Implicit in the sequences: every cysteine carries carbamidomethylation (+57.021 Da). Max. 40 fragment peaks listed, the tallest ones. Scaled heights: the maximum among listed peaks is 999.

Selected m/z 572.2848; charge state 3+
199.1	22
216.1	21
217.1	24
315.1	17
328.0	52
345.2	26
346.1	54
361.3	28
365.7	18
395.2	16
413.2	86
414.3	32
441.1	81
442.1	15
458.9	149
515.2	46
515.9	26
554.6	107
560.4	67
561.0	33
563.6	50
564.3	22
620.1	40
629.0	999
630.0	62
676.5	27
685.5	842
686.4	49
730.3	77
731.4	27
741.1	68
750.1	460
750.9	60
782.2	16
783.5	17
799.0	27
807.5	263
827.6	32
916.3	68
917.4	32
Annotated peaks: y9²⁺ or y4 629.0 | y10²⁺ 685.5 | y11²⁺ 750.1 | y12²⁺ 807.5 | y6²⁺ 458.9 | b4-H2O 441.1 | y5 730.3 | y6 916.3 | b3 346.1 | b3-H2O 328.0 | y7²⁺ 515.2 | y6 iso1 917.4 | y2 361.3 | y5 iso1 731.4 | b2 217.1 | b2-H2O 199.1 | b4-H2O iso1 442.1
Peptide matches:
1. TN(+0.98)ELLNLWTHMWR, fairly high
2. TNELLN(+0.98)LWTHMWR, very low
Too few site-determining ions to place the modification firmly.
Molecular formula: C78H115N21O21S
Monoisotopic mass: 1713.8297 Da
Precursor mass error: +1.7 ppm
Explained intensity: 78%
Bonds covered: 7 of 12
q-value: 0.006
Observed mass: 1713.833 Da
Stretches of unproven order: L4-N6, T9-M11, W12-R13

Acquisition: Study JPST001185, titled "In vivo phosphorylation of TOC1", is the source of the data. The sample is from Arabidopsis thaliana. Experimental condition: material: leaf; extract: anti-Myc immunoprecipitate, SDS-PAGE gel band. Protease: trypsin. Measurements were performed with LTQ Orbitrap as the instrument. Expect fragment mass errors of up to 0.5 m/z.